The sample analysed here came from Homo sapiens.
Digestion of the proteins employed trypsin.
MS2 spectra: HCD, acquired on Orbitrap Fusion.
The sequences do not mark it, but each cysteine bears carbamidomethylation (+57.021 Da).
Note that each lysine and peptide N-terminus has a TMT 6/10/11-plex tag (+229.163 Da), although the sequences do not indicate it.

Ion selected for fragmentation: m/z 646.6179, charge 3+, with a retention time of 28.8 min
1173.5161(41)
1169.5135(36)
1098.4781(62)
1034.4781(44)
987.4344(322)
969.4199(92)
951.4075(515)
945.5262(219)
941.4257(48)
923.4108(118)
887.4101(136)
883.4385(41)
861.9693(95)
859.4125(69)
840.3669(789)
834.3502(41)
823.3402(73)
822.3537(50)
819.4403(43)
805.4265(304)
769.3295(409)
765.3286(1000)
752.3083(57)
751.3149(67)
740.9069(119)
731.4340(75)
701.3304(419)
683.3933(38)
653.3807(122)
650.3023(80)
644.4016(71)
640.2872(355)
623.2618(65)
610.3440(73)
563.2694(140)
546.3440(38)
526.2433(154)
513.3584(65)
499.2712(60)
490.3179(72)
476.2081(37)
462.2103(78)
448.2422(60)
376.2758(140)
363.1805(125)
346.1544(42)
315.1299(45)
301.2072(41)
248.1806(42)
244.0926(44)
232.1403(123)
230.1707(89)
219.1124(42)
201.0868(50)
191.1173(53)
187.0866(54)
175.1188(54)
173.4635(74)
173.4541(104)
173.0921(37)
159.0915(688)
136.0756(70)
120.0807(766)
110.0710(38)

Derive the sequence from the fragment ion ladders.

In neutral form, the 3+ precursor at m/z 646.6179 has a mass of 1936.832 Da.

y ions, from the C-terminus, starting at water plus a proton (19.018):
y1 175.1188: +156.1010 = R
y2 232.1403: +57.0215 = G
y3 363.1805: +131.0402 = M
y4 526.2433: +163.0628 = Y
y5 640.2872: +114.0439 = N
y6 769.3295: +129.0423 = E
y7 840.3669: +71.0374 = A
y8 987.4344: +147.0675 = F
y9 1173.5161: +186.0817 = W
Mass difference, last y ion to MH+: 764.32 = a gap (residues unknown)

We read the b series from the N-terminus, starting from a proton (1.007):
b1 301.2072: +300.1999 = A with the terminal +229.16
b2 448.2422: +147.0350 = M(+15.99)
b3 563.2694: +115.0272 = D
b4 650.3023: +87.0329 = S
b5 765.3286: +115.0263 = D
b6 951.4075: +186.0789 = W
b7 1098.4781: +147.0706 = F
b8 1169.5135: +71.0354 = A

Result: AM(ox)DSDWFAENYMGR, 1936.829 Da (calculated).

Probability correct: 99%
Fragment assignments: {"Imm-F": 120.0807, "Imm-Y": 136.0756, "Imm-W": 159.0915, "internal-AE-CO": 173.0921, "y1+": 175.1188, "internal-FA-CO": 191.1173, "internal-AE": 201.0868, "internal-FA": 219.1124, "intact tag": 230.1707, "y2+": 232.1403, "internal-EN": 244.0926, "b1+": 301.2072, "internal-AEN": 315.1299, "y3-NH3+": 346.1544, "y3+": 363.1805, "b2+": 448.2422, "b3-CH4SO+": 499.2712, "y4+": 526.2433, "b3+": 563.2694, "y5-NH3+": 623.2618, "y5+": 640.2872, "b4+": 650.3023, "b5-CH4SO+": 701.3304, "y6-H2O+": 751.3149, "y6-NH3+": 752.3083, "b5+": 765.3286, "y6+": 769.3295, "y7-H2O+": 822.3537, "y7-NH3+": 823.3402, "y7+": 840.3669, "b6-CH4SO+": 887.4101, "a6+": 923.4108, "b6+": 951.4075, "y8-H2O+": 969.4199, "y8+": 987.4344, "b7-CH4SO+": 1034.4781, "b7+": 1098.4781, "b8+": 1169.5135, "y9+": 1173.5161}